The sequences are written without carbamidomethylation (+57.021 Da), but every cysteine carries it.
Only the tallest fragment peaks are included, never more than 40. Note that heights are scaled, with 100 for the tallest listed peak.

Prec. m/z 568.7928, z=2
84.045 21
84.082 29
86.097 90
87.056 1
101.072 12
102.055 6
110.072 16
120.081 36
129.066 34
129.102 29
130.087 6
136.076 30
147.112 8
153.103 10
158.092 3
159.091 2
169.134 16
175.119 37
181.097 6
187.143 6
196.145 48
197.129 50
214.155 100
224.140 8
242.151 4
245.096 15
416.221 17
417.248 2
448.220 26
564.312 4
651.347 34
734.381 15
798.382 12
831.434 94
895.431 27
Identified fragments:
y1: 175.119
y3: 417.248
y4: 564.312
y5: 651.347
y6: 798.382
y7: 895.431
y7²⁺: 448.220
b2: 242.151
y1-NH3: 158.092
y6-CH4SO: 734.381
y7-CH4SO: 831.434
y7-CH4SO²⁺: 416.221
b2-H2O: 224.140
a1: 101.072
a2: 214.155
int. PM[+15.9949]: 245.096
imm(E-H2O): 84.045
imm(L/I): 86.097
imm(E): 102.055
imm(F): 120.081
ID: QIPM[+15.9949]SFLER (prob. 99%)
Modifications: oxidation on M4 | Formula: C50H81N13O15S | Monoisotopic mass: 1135.5696 Da | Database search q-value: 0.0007 | Precursor neutral mass: 1135.571 Da | Order not shown by the fragments: Q1-I2, L7-E8

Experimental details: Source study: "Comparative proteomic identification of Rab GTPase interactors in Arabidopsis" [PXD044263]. Origin (species): Arabidopsis thaliana. Conditions of this sample: strain: Col-0; material: roots; treatment: naphthyl acetic acid; dose: 5 µM; time: 3 days after treatment (17 days growth); medium: 0.3x Murashige and Skoog, 1% sucrose, liquid; extract: anti-GFP co-immunoprecipitation of crosslinked microsomes. Proteins were digested with trypsin. MS used: Q Exactive.